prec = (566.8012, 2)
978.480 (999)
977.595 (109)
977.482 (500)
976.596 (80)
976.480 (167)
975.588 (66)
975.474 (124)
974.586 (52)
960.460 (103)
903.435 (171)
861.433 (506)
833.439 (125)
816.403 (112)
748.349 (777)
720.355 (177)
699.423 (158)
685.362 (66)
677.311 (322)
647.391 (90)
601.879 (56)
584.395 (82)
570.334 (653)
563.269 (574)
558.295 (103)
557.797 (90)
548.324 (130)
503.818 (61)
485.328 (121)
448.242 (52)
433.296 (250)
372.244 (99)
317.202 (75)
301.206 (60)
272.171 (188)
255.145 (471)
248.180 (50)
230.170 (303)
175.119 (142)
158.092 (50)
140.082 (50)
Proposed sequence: [TMT6plex]-SMDNALPR [99%]
Formula: C44[13C]4H82N13[15N]O15S
Monoisotopic mass: 1131.5909 Da
Error: -2.7 ppm
Intensity explained: 57%
Backbone bonds with an ion: 7 of 7
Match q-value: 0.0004
Protein's organism: Chaetomium thermophilum
Assigned peaks:
175.119: y1
272.171: y2
570.334: y5
685.362: y6
816.403: y7
317.202: b1
448.242: b2
563.269: b3
677.311: b4
748.349: b5
861.433: b6
158.092: y1-NH3
255.145: y2-NH3
720.355: a5
833.439: a6
557.797: precursor-H2O(2+)
230.170: tag ion
558.295: precursor-H2O(2+) 13C

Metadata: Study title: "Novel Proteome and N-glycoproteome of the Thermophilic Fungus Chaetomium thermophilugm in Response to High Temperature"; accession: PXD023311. The sample was obtained from Thermochaetoides thermophila. The digest was prepared with trypsin. The mass spectrometer used was Q Exactive Plus, with HCD as the fragmentation method.